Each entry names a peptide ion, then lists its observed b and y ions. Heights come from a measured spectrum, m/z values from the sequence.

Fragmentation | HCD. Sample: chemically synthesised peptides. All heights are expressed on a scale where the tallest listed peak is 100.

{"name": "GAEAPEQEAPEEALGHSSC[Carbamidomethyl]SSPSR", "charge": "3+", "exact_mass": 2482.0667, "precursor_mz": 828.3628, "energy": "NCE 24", "msms": [[129.066, 15, "b2"], [258.108, 32, "b3"], [329.146, 26, "b4"], [426.198, 2, "b5"], [531.225, 1, "y10(2+)"], [555.241, 8, "b6"], [623.286, 1, "y12(2+)"], [683.299, 2, "b7"], [780.331, 2, "y7"], [800.855, 20, "y15(2+)"], [812.342, 2, "b8"], [836.373, 18, "y16(2+)"], [867.362, 4, "y8"], [883.379, 2, "b9"], [900.894, 14, "y17(2+)"], [964.924, 10, "y18(2+)"], [1004.421, 1, "y9"], [1029.445, 7, "y19(2+)"], [1061.443, 4, "y10"], [1077.971, 100, "y20(2+)"], [1113.490, 8, "y21(2+)"], [1600.702, 2, "y15"]]}

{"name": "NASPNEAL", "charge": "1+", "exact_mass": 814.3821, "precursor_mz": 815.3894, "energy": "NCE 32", "msms": [[132.102, 3, "y1"], [186.087, 19, "b2"], [203.139, 2, "y2"], [273.119, 8, "b3"], [332.182, 3, "y3"], [370.172, 2, "b4"], [446.225, 6, "y4"], [484.215, 3, "b5"], [543.277, 100, "y5"], [613.258, 11, "b6"], [630.309, 16, "y6"], [684.295, 8, "b7"]]}

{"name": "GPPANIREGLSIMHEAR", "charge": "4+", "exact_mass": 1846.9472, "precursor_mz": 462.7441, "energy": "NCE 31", "msms": [[155.081, 32, "b2"], [175.119, 11, "y1"], [246.156, 26, "y2"], [256.632, 27, "y4(2+)"], [322.153, 16, "y5(2+)"], [375.199, 20, "y3"], [378.695, 5, "y6(2+)"], [422.211, 7, "y7(2+)"], [507.263, 2, "y9(2+)"], [509.268, 1, "y13(3+)"], [512.258, 57, "y4"], [532.947, 7, "y14(3+)"], [565.298, 100, "y15(3+)"], [643.298, 44, "y5"], [649.835, 6, "y11(2+)"], [706.377, 6, "y12(2+)"], [756.382, 12, "y6"], [763.399, 49, "y13(2+)"], [798.917, 80, "y14(2+)"], [843.414, 10, "y7"]]}

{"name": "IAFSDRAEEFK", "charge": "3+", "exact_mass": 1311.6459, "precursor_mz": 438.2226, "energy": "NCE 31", "msms": [[147.113, 35, "y1"], [185.128, 19, "b2"], [294.181, 46, "y2"], [390.206, 6, "y6(2+)"], [423.224, 4, "y3"], [447.719, 2, "y7(2+)"], [491.235, 17, "y8(2+)"], [552.266, 1, "y4"], [564.770, 85, "y9(2+)"], [600.288, 100, "y10(2+)"], [623.304, 2, "y5"], [779.405, 3, "y6"], [894.432, 1, "y7"], [981.464, 9, "y8"]]}

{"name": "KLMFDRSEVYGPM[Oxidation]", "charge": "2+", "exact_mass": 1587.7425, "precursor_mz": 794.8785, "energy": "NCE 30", "msms": [[166.053, 16, "y1"], [242.186, 6, "b2"], [263.106, 100, "y2"], [320.127, 71, "y3"], [373.227, 4, "b3"], [483.191, 22, "y4"], [504.253, 5, "b8(2+)"], [553.787, 3, "b9(2+)"], [635.322, 10, "b5"], [663.829, 7, "b11(2+)"], [712.356, 6, "b12(2+)"], [791.423, 3, "b6"], [954.435, 5, "y8"], [1007.498, 23, "b8"], [1069.462, 4, "y9"], [1106.566, 29, "b9"], [1216.530, 7, "y10"], [1269.630, 32, "b10"], [1326.651, 31, "b11"], [1347.571, 14, "y11"], [1460.655, 3, "y12"]]}

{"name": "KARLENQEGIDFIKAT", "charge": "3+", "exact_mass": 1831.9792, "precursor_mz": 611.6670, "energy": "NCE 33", "msms": [[120.066, 36, "y1"], [191.103, 32, "y2"], [200.139, 18, "b2"], [299.687, 7, "b5(2+)"], [319.198, 100, "y3"], [356.240, 7, "b3"], [356.709, 39, "b6(2+)"], [420.738, 39, "b7(2+)"], [432.282, 18, "y4"], [469.325, 4, "b4"], [485.259, 46, "b8(2+)"], [513.770, 46, "b9(2+)"], [561.295, 7, "y10(2+)"], [570.312, 18, "b10(2+)"], [579.350, 11, "y5"], [598.367, 14, "b5"], [627.826, 82, "b11(2+)"], [694.377, 21, "y6"], [701.360, 36, "b12(2+)"], [712.410, 18, "b6"], [757.902, 14, "b13(2+)"], [840.469, 11, "b7"], [864.483, 14, "y8"], [969.511, 7, "b8"], [993.525, 4, "y9"], [1026.533, 11, "b9"]]}

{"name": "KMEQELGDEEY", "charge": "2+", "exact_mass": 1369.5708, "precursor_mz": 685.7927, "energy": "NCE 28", "msms": [[182.081, 100, "y1"], [260.143, 4, "b2"], [311.124, 10, "y2"], [380.189, 1, "b6(2+)"], [389.185, 9, "b3"], [440.166, 3, "y3"], [466.213, 5, "b8(2+)"], [517.244, 8, "b4"], [530.734, 5, "b9(2+)"], [612.215, 3, "y5"], [646.286, 20, "b5"], [725.299, 4, "y6"], [759.371, 42, "b6"], [816.392, 13, "b7"], [854.341, 1, "y7"], [931.419, 41, "b8"], [1060.462, 51, "b9"], [1189.504, 49, "b10"]]}

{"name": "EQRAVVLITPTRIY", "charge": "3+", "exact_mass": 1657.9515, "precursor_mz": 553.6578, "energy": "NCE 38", "msms": [[182.081, 3, "y1"], [243.127, 2, "b4(2+)"], [292.661, 3, "b5(2+)"], [295.165, 1, "y2"], [325.187, 28, "y5(2+)"], [342.195, 5, "b6(2+)"], [375.711, 3, "y6(2+)"], [398.737, 1, "b7(2+)"], [414.210, 4, "b3"], [451.266, 9, "y3"], [455.279, 3, "b8(2+)"], [485.247, 8, "b4"], [505.803, 1, "b9(2+)"], [552.314, 19, "y4"], [584.315, 29, "b5"], [649.367, 100, "y5"], [683.383, 66, "b6"], [750.414, 48, "y6"], [796.468, 61, "b7"], [863.499, 18, "y7"], [909.552, 11, "b8"], [976.583, 4, "y8"], [1010.599, 2, "b9"]]}